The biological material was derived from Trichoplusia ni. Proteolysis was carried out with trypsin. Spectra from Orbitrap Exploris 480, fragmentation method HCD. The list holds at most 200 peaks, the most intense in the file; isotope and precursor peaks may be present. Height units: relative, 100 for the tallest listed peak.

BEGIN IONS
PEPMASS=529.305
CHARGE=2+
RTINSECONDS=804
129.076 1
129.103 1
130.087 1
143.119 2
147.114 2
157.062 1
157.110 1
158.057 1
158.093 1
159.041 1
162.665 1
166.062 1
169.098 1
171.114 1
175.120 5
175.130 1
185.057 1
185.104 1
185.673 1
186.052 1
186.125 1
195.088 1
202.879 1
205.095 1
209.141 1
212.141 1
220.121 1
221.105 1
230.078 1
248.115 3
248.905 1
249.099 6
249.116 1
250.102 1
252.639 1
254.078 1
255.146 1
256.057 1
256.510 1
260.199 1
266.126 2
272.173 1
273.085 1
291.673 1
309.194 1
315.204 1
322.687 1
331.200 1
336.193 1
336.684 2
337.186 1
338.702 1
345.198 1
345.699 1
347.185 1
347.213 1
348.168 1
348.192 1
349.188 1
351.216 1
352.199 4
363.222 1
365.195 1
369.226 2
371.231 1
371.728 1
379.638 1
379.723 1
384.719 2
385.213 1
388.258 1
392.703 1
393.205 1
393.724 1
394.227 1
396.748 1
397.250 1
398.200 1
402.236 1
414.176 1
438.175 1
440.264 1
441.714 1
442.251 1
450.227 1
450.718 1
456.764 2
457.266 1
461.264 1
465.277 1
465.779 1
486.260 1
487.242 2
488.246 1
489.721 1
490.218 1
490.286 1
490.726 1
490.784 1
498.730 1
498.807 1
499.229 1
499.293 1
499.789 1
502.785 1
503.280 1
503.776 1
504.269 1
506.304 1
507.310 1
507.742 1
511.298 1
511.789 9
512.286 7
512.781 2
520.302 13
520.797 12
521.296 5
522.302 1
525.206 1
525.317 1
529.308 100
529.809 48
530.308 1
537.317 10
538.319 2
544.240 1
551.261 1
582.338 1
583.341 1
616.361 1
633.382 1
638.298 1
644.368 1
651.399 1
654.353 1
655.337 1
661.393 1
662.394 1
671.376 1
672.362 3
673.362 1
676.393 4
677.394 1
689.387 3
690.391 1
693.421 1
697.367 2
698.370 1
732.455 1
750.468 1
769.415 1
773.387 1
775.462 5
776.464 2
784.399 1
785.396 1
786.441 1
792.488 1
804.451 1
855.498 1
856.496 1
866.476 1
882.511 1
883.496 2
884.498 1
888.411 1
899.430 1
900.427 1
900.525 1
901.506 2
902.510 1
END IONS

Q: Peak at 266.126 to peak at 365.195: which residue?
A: Gap of 99.069 observed, consistent with residue mass 99.068 for valine (V).

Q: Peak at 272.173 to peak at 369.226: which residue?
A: A difference of 97.053 is observed; it matches proline (P), residue mass 97.053.

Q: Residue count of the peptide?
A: 9 amino acid residues.

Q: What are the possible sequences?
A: QHVRPAPPR
Assignment confidence: near certain

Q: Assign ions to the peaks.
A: [(157.110, "y1-H2O+"), (158.093, "y1-NH3+"), (169.098, "int. PA"), (175.120, "y1+"), (248.115, "b2-H2O+"), (249.099, "b2-NH3+"), (249.116, "b2-H2O+ isotope"), (250.102, "b2-NH3+ isotope"), (252.639, "b4-NH3++"), (255.146, "y2-NH3+"), (266.126, "b2+"), (272.173, "y2+"), (336.193, "b6-H2O++"), (336.684, "b6-NH3++"), (337.186, "b6-NH3++ isotope"), (338.702, "y6-NH3++"), (345.198, "b6++"), (345.699, "b6++ isotope"), (347.185, "b3-H2O+"), (347.213, "y6++"), (348.168, "b3-NH3+"), (348.192, "b3-H2O+ isotope"), (351.216, "y3-H2O+"), (352.199, "y3-NH3+"), (365.195, "b3+"), (369.226, "y3+"), (384.719, "b7-H2O++"), (385.213, "b7-NH3++"), (393.724, "b7++"), (394.227, "b7++ isotope"), (396.748, "y7++"), (397.250, "y7++ isotope"), (440.264, "y4+"), (442.251, "b8++"), (456.764, "y8-NH3++"), (457.266, "y8-NH3++ isotope"), (465.277, "y8++"), (465.779, "y8++ isotope"), (504.269, "b4-NH3+"), (520.302, "prec-H2O++"), (529.308, "prec++"), (529.809, "prec++ isotope"), (530.308, "prec++ 2nd isotope"), (537.317, "y5+"), (538.319, "y5+ isotope"), (661.393, "a6+"), (662.394, "a6+ isotope"), (671.376, "b6-H2O+"), (672.362, "b6-NH3+"), (673.362, "b6-NH3+ isotope"), (676.393, "y6-NH3+"), (677.394, "y6-NH3+ isotope"), (689.387, "b6+"), (690.391, "b6+ isotope"), (693.421, "y6+"), (769.415, "b7-NH3+"), (775.462, "y7-NH3+"), (776.464, "y7-NH3+ isotope"), (786.441, "b7+"), (792.488, "y7+"), (855.498, "a8+"), (856.496, "a8+ isotope"), (866.476, "b8-NH3+"), (883.496, "b8+"), (884.498, "b8+ isotope")]

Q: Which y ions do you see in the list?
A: y1, y2, y3, y4, y5, y6, y7 and y8.

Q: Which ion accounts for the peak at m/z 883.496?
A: m/z 883.496 is identified as b8+, representing the first 8 residues (QHVRPAPP), charge 1+.